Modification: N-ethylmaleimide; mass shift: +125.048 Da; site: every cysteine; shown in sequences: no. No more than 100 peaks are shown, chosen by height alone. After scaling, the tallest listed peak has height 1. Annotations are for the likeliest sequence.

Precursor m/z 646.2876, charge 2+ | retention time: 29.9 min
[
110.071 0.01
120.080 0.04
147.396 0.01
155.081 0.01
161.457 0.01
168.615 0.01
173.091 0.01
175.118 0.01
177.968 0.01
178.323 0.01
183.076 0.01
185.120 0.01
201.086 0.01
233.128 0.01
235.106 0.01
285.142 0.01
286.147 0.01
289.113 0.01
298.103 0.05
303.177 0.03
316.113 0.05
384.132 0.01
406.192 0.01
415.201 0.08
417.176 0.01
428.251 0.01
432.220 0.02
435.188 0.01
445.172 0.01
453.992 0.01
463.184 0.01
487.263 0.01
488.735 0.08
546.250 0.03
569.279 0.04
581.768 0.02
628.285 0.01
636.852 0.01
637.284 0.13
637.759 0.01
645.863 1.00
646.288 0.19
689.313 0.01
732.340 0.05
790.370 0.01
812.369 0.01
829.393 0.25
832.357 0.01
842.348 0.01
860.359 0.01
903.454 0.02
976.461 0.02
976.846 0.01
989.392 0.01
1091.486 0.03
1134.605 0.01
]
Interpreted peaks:
175.118: y1
303.177: y2
432.220: y3
569.279: y4
732.340: y5
829.393: y6
415.201: y6 2+
976.461: y7
488.735: y7 2+
1091.486: y8
546.250: y8 2+
581.768: y9 2+
201.086: b2
316.113: b3
463.184: b4
860.359: b7
989.392: b8
812.369: y6-NH3
406.192: y6-H2O 2+
183.076: b2-H2O
298.103: b3-H2O
445.172: b4-H2O
842.348: b7-H2O
173.091: a2
435.188: a4
832.357: a7
637.284: precursor-H2O 2+
646.288: precursor 2+
110.071: immonium H
120.080: immonium F
Peptide matches:
1. EADFPYHEQR - secure, 99%
Mods: none; Molecular formula: C57H78N16O19; Calculated mass: 1290.5629 Da; Explained intensity: 52%; Cleavages seen: 9 of 9; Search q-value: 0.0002; Precursor neutral mass: 1290.561 Da; Residues whose order the peaks leave open: none

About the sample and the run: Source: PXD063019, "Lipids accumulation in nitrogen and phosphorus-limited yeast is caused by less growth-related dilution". The study covers Yarrowia lipolytica and Rhodotorula toruloides. Sample conditions: strain: IFO0880; material: cells; method: label-free data-dependent acquisition, Orbitrap Fusion Lumos. Digestion was done with trypsin. Precursor fragmentation: HCD.